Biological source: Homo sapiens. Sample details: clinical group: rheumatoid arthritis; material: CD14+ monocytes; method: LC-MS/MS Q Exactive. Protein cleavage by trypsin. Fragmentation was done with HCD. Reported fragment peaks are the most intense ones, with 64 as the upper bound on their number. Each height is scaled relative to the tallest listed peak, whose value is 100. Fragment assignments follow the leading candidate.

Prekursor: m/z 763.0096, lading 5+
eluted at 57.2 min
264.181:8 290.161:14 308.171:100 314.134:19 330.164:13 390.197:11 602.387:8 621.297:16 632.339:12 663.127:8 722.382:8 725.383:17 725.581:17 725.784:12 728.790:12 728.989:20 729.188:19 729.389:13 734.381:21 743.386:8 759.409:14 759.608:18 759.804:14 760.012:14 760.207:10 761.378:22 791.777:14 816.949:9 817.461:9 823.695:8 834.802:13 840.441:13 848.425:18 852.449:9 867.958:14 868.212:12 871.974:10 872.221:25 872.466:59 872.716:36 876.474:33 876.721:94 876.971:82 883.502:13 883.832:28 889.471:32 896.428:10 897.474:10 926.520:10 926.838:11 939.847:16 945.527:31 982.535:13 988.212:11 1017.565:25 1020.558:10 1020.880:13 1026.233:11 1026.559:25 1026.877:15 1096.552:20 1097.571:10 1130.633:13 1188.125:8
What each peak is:
308.171 → b3
889.471 → y7
945.527 → y23³⁺
883.832 → y21³⁺ M+1
1017.565 → y8
761.378 → y6
734.381 → b7
728.989 → y30⁵⁺ M+1
314.134 → int PDT
729.188 → y30⁵⁺ M+2
759.608 → prec-NH3⁵⁺ M+1
848.425 → b8
621.297 → b6
791.777 → y19³⁺
290.161 → b3-H2O
759.804 → prec-NH3⁵⁺ M+2
759.409 → prec-NH3⁵⁺
883.502 → y21³⁺
330.164 → int DTL
729.389 → y30⁵⁺ M+3
632.339 → y5
728.790 → y30⁵⁺
390.197 → y3
988.212 → y24³⁺
926.520 → y22³⁺
816.949 → y13²⁺
Rank 1: LGHPDTLNQGEFKELVRKDLQNFLKKENKNEK selected as M+1 (more likely than not) or LGHPDTLNQGEFKELVRKDLQN(+0.98)FLKKENKNEK (less likely) or LGHPDTLNQ(+0.98)GEFKELVRKDLQNFLKKENKNEK (less likely)
Protein: Protein S100-A9 (S100A9, P06702) | Protein's organism: Homo sapiens